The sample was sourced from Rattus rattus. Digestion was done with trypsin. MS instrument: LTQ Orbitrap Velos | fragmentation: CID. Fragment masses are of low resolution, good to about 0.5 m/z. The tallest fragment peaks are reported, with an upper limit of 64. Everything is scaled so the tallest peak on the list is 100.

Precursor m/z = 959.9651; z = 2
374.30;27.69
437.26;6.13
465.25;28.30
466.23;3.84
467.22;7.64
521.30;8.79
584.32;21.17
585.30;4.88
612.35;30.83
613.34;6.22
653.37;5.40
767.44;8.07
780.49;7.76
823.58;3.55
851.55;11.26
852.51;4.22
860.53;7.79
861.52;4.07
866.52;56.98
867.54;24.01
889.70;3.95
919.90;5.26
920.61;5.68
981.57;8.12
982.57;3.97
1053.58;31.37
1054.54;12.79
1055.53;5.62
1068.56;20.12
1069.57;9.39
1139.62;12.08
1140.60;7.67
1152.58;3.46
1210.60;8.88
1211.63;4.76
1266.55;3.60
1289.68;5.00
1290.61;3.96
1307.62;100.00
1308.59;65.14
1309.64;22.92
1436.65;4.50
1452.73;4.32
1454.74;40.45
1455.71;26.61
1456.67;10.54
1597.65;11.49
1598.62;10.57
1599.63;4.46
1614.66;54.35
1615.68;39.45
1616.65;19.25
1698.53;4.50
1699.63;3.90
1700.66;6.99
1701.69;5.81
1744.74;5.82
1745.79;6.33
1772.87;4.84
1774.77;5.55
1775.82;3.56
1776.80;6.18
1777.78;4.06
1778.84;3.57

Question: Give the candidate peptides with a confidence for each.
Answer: [iTRAQ8plex]-C[Carbamidomethyl]FPAASDVNSVYER (confident)

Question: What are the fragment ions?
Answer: 467.22: y3; 653.37: y5; 767.44: y6; 866.52: y7; 981.57: y8; 1068.56: y9; 1139.62: y10; 1210.60: y11; 1307.62: y12; 1454.74: y13; 465.25: b1; 612.35: b2; 780.49: b4; 851.55: b5; 1053.58: b7; 1152.58: b8; 1266.55: b9; 1452.73: b11; 1744.74: b13; 1289.68: y12-H2O; 1436.65: y13-H2O; 920.61: b6-H2O; 437.26: a1; 584.32: a2; 823.58: a5; 466.23: b1+i; 613.34: b2+i; 852.51: b5+i; 867.54: y7+i; 982.57: y8+i; 1054.54: b7+i; 1069.57: y9+i; 1140.60: y10+i; 1211.63: y11+i; 1308.59: y12+i; 1455.71: y13+i; 1745.79: b13+i

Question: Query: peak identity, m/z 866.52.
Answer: The ion y7 accounts for m/z 866.52: the last 7 residues (VNSVYER), charge 1+.

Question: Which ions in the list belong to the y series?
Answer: y3, y5, y6, y7, y8, y9, y10, y11, y12 and y13.

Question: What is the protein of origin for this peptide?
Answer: SH3 and multiple ankyrin repeat domains protein 2 (Shank2, Q9QX74, Rattus norvegicus), residues 431 to 444.